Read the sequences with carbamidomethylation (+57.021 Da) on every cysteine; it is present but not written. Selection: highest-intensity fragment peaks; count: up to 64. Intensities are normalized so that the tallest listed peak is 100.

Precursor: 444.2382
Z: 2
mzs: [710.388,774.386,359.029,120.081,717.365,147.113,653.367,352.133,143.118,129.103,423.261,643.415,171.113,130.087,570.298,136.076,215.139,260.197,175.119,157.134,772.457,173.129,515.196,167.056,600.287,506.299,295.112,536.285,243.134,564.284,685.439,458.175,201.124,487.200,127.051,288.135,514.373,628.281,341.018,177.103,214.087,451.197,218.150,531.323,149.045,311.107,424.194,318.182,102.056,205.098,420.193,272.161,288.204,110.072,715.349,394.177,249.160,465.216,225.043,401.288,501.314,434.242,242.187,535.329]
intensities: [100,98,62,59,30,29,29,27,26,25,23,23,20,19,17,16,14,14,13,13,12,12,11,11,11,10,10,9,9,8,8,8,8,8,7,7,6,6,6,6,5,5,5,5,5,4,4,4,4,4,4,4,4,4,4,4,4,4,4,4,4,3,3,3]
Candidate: LGFM[Oxidation]YLK
Certainty: 0.99
Not ruled out: n/a
Theoretical neutral mass: 886.4623 Da; Precursor error: -0.5 ppm; Explained intensity: 65%; Bond coverage: 6 of 6; Precursor neutral mass: 886.462 Da; Residues whose order the peaks leave open: none
Annotation: 120.081: Imm-F | 129.103: y1-H2O+ | 130.087: y1-NH3+ | 136.076: Imm-Y | 143.118: a2+ | 147.113: y1+ | 171.113: b2+ | 242.187: y2-H2O+ | 260.197: y2+ | 318.182: b3+ | 352.133: internal GFM[Oxidation] | 423.261: y3+ | 424.194: internal M[Oxidation]YL | 458.175: internal FM[Oxidation]Y | 465.216: b4+ | 506.299: y4-CH4SO+ | 515.196: internal GFM[Oxidation]Y | 564.284: b5-CH4SO+ | 570.298: y4+ | 600.287: a5+ | 628.281: b5+ | 653.367: y5-CH4SO+ | 710.388: y6-CH4SO+ | 717.365: y5+ | 774.386: y6+

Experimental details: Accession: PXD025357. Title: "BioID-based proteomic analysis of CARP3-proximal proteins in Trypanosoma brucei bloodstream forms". Sample: Trypanosoma brucei. Recorded for this sample: material: cells; time: bloodstream form. Protease for the digest: trypsin. MS/MS acquired on Q Exactive. Fragments with a clear isotope pattern were recalculated as singly charged ions.